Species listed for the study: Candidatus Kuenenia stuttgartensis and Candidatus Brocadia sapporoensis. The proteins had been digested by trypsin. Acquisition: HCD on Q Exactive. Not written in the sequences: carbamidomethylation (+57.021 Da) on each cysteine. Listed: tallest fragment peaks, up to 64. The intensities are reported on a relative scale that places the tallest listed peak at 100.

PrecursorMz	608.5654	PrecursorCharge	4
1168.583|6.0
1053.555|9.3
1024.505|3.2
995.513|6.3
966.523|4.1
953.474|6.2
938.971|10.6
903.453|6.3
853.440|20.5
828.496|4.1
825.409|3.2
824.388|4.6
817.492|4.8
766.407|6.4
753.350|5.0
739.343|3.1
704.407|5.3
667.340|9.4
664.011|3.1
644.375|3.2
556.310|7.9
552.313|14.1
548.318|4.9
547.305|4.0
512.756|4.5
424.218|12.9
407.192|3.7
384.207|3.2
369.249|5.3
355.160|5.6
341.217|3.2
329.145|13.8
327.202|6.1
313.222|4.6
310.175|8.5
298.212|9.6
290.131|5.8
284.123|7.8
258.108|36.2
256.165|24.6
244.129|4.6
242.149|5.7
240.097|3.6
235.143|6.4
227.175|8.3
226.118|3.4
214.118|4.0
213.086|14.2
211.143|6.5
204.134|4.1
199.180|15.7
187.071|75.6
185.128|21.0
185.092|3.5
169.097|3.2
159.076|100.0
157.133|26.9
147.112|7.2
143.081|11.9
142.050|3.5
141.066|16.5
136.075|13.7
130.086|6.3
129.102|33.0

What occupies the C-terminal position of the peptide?
Lysine, K.

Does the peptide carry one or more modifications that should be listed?
No reportable modification.

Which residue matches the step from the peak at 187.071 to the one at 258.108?
gap=71.037; residue=alanine (A); residue mass=71.037

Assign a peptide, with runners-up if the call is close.
DAAAILAGVKESHDSISVDKNYK 99%

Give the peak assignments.
y1 = 147.112, y2 = 310.175, y3 = 424.218, y4 = 552.313, y5 = 667.340, y6 = 766.407, y7 = 853.440, y8 = 966.523, y9 = 1053.555, y10 = 1168.583, y14 2+ = 825.409, y16 2+ = 903.453, y17 2+ = 938.971, y18 2+ = 995.513, y18 3+ = 664.011, b2 = 187.071, b3 = 258.108, b4 = 329.145, y1-H2O = 129.102, y1-NH3 = 130.086, y3-NH3 = 407.192, b3-H2O = 240.097, a2 = 159.076, internal AA = 143.081, internal AI-CO = 157.133, internal AI = 185.128, internal IL-CO = 199.180, internal AAA = 214.118, internal IL = 227.175, internal LAG = 242.149, internal DK = 244.129, internal AAI = 256.165, internal AIL = 298.212, internal AAAI = 327.202, internal LAGV = 341.217, internal AAIL = 369.249, immonium Y = 136.075

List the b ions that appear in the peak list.
b2, b3 and b4.

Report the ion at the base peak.
The ion a2 accounts for m/z 159.076: the first 2 residues (DA), charge 1+, minus CO.

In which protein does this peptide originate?
Small soluble cyt c (naxL, Q1Q7P4, Kuenenia stuttgartiensis), residues 62 to 84.

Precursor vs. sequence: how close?
Calculated m/z 608.5670 implies an error of -2.7 ppm.